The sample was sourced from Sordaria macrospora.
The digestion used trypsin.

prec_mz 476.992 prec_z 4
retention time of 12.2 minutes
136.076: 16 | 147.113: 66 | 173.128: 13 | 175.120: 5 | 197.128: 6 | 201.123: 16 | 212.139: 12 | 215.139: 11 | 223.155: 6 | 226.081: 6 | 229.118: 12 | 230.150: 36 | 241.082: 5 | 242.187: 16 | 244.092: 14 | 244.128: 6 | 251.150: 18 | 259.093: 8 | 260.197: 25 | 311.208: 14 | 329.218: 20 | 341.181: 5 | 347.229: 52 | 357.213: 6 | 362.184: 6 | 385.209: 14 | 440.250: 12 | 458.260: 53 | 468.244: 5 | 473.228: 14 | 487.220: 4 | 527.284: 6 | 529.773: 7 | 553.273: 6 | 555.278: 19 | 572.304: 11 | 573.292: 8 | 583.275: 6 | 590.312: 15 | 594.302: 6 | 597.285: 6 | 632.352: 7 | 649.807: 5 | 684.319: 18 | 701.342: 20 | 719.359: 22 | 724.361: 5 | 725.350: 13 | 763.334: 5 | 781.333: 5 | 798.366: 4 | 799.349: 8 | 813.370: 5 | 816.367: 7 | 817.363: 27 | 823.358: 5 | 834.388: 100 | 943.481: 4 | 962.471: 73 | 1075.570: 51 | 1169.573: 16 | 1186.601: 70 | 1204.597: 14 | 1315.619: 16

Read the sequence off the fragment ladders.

With m/z 476.992 and charge 4+, the precursor has a neutral mass of 1903.939 Da.

y series read C-terminus first; origin at water plus a proton (19.018):
y1 147.113: +128.095 = K
y2 260.197: +113.084 = L/I
y3 347.229: +87.032 = S
y5 590.312: +243.083 = tentatively D + Q, or E + N, or G + W, order unknown
y6 719.359: +129.047 = E
y7 834.388: +115.029 = D
y8 962.471: +128.083 = K
y9 1075.570: +113.099 = L/I
y10 1204.597: +129.027 = E
From the last y ion to the whole peptide (MH+): 700.35 = an open gap

Here is the b series, read from the N-terminus and starting from a proton (1.007):
b2 230.150: +229.143 = tentatively K + T, order unknown
b3 329.218: +99.068 = V
b4 458.260: +129.042 = E
b5 572.304: +114.044 = N
b6 701.342: +129.038 = E
b8 943.481: +242.139 = tentatively E + L/I, or K + N, order unknown
b10 1186.601: +243.120 = tentatively D + K, or G + W, or R + S, order unknown

Sequence with mass gaps: [229.143]VENEELKDE[243.083]SLK. I and L are not distinguished.

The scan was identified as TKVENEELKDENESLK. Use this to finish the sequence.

TK weighs 229.143, for the gap of 229.143.
NE weighs 243.086, for the gap of 243.083.
Whole peptide: calculated 1903.937 Da, measured 1903.939.

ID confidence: 99%
Peak assignments:
mz,ion
147.113,y1
173.128,int. SL-CO
201.123,int. SL
212.139,b2-H2O
226.081,int. EN-H2O
229.118,int. VE
230.150,b2
241.082,int. EE-H2O
242.187,y2-H2O
244.092,int. EN
244.128,int. KD
259.093,int. EE
260.197,y2
311.208,b3-H2O
329.218,b3
347.229,y3
357.213,int. KVE
440.250,b4-H2O
458.260,b4
473.228,y8-NH3^2
527.284,b9-H2O^2
529.773,y9-NH3^2
555.278,b5-NH3
572.304,b5
573.292,y5-NH3
590.312,y5
594.302,y10-NH3^2
649.807,b11-NH3^2
684.319,b6-NH3
701.342,b6
719.359,y6
724.361,y12^2
813.370,b7-NH3
816.367,y7-H2O
817.363,y7-NH3
834.388,y7
943.481,b8
962.471,y8
1075.570,y9
1169.573,b10-NH3
1186.601,b10
1204.597,y10
1315.619,b11